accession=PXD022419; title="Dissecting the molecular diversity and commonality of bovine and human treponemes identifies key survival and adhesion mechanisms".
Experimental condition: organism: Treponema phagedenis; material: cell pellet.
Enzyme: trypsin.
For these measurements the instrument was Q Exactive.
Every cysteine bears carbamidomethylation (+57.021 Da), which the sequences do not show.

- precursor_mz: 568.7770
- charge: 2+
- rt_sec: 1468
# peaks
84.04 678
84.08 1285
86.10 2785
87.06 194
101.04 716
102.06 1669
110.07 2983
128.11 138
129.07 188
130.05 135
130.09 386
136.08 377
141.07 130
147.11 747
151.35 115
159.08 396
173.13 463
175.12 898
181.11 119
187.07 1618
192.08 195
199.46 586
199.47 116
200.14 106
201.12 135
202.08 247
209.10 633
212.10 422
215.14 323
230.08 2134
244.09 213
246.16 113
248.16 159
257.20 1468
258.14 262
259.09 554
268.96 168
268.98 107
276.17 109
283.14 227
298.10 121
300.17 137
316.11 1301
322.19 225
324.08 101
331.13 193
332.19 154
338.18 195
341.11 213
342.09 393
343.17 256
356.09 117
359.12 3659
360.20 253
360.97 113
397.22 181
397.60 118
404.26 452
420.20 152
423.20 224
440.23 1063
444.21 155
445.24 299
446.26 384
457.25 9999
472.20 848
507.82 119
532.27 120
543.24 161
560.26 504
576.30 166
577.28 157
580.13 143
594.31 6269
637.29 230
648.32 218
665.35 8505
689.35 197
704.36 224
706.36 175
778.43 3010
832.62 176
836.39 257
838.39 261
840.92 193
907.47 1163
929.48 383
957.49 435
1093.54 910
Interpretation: (carb)-GEEIAHPNAR
Confidence: probable, 90%
Also possible: -
PTMs: carbamylation on the N-terminus
Precursor error: +2.1 ppm
Intensity explained: 74%
Cleavages seen: 9 of 9
Protein match: Phosphoenolpyruvate carboxykinase [GTP] (pckG, A0A0B7H049)
Neutral mass: 1135.539 Da
Assigned peaks:
| m/z | ion |
|---|---|
| 84.04 | imm(E-H2O) |
| 86.10 | imm(L/I) |
| 87.06 | imm(N) |
| 101.04 | b1 |
| 102.06 | imm(E) |
| 110.07 | imm(H) |
| 175.12 | y1 |
| 181.11 | AH-CO internal |
| 202.08 | a2 |
| 209.10 | AH internal |
| 212.10 | PN internal |
| 230.08 | b2 |
| 246.16 | y2 |
| 259.09 | EE internal |
| 283.14 | PNA internal |
| 322.19 | IAH internal |
| 331.13 | a3 |
| 341.11 | b3-H2O |
| 343.17 | y3-NH3 |
| 359.12 | b3 |
| 360.20 | y3 |
| 420.20 | AHPN internal |
| 440.23 | y4-NH3 |
| 444.21 | a4 |
| 445.24 | y8-H2O 2+ |
| 457.25 | y4 |
| 472.20 | b4 |
| 543.24 | b5 |
| 560.26 | p-NH3 2+ |
| 577.28 | y5-NH3 |
| 594.31 | y5 |
| 648.32 | y6-NH3 |
| 665.35 | y6 |
| 778.43 | y7 |
| 907.47 | y8 |